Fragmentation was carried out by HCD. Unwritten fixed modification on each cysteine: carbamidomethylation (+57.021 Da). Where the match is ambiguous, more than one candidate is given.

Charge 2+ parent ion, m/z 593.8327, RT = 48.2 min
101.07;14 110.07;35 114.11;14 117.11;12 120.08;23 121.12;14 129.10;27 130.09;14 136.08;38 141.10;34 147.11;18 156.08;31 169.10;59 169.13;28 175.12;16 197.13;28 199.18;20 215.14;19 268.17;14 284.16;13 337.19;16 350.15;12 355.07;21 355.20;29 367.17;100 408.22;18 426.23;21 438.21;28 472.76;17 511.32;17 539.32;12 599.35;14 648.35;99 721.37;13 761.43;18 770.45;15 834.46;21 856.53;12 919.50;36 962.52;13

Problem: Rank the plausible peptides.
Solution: APVSALPLAPNH
Confidence: secure, 99%

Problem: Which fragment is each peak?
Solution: 110.07 -> Imm-H; 141.10 -> a2; 156.08 -> y1; 169.10 -> b2; 169.13 -> int(PV-CO); 197.13 -> int(PV); 268.17 -> b3; 284.16 -> int(PVS); 337.19 -> b4-H2O; 350.15 -> y3-NH3; 355.20 -> b4; 367.17 -> y3; 408.22 -> b5-H2O; 426.23 -> b5; 438.21 -> y4; 511.32 -> a6; 539.32 -> b6; 648.35 -> y6; 761.43 -> y7; 919.50 -> y9